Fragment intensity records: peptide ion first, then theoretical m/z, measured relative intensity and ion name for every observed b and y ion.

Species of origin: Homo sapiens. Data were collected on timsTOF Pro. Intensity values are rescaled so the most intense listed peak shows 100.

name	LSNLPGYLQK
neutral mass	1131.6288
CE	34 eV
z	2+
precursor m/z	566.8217
m/z	Intensity (%)	assignment
275.171	16	y2
315.166	47	b3
428.250	30	b4
551.319	55	y4
608.340	31	y5
705.393	100	y6
818.477	34	y7
932.520	4	y8
1019.552	5	y9

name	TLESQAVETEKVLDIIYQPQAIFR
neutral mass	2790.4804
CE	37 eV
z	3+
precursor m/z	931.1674
m/z	Intensity (%)	assignment
215.139	89	b2
322.187	64	y2
366.214	87	y6 2+
431.214	36	b4
559.272	70	b5
630.309	65	b6
634.367	70	y5
658.341	27	b12 2+
729.378	58	b7
731.420	100	y6
772.396	71	b14 2+
828.938	76	b15 2+
858.420	39	b8
859.478	79	y7
885.480	81	b16 2+
959.468	38	b9
967.012	69	b17 2+
1022.542	19	y8
1032.062	65	y17 2+
1081.596	39	y18 2+
1181.144	56	y20 2+
1224.660	70	y21 2+
1248.710	37	y10
1289.182	70	y22 2+

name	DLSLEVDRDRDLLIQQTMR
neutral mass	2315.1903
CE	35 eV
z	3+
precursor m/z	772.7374
m/z	Intensity (%)	assignment
316.150	76	b3
558.277	74	b5
600.304	72	b10 2+
637.356	16	y10 2+
657.818	56	b11 2+
663.324	63	y5
770.902	53	b13 2+
772.920	62	y12 2+
776.408	55	y6
827.444	62	b14 2+
889.492	41	y7
891.473	43	b15 2+
955.503	78	b16 2+
1002.576	100	y8
1043.500	46	b9
1044.547	48	y17 2+
1117.603	47	y9
1273.704	43	y10

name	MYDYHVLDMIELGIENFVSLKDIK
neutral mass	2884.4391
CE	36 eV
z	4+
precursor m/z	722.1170
m/z	Intensity (%)	assignment
375.224	32	y3
410.138	15	b3
503.319	67	y4
519.224	62	b8 2+
596.832	84	y10 2+
616.403	42	y5
653.374	69	y11 2+
681.885	77	y12 2+
703.435	61	y6
705.807	42	b11 2+
710.260	25	b5
738.427	74	y13 2+
802.503	30	y7
802.948	100	y14 2+
1037.440	72	b8
1063.615	45	y9
1135.529	19	b19 2+
1168.480	18	b9
1192.657	27	y10
1281.564	39	b10
1410.607	37	b11

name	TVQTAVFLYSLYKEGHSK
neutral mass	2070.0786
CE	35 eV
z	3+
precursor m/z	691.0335
m/z	Intensity (%)	assignment
428.225	83	y4
501.267	80	b5
606.306	61	y10 2+
685.363	59	y6
736.383	87	y12 2+
821.435	47	y14 2+
935.989	91	y16 2+
961.510	64	y8
1048.542	100	y9

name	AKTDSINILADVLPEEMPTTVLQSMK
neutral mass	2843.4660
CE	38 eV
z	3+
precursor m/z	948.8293
m/z	Intensity (%)	assignment
403.726	9	y7 2+
571.806	97	b11 2+
621.340	98	b12 2+
705.396	100	y6
730.373	51	b7
745.865	100	y13 2+
855.451	49	b16 2+
1004.544	39	y9
1135.585	59	y10
1354.758	47	b13

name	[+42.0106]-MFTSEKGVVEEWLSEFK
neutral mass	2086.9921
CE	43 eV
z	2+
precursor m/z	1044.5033
m/z	Intensity (%)	assignment
422.174	100	b3
423.224	53	y3
510.256	73	y4
623.340	59	y5
809.419	68	y6
922.434	54	b8
1067.504	11	y8
1150.545	32	b10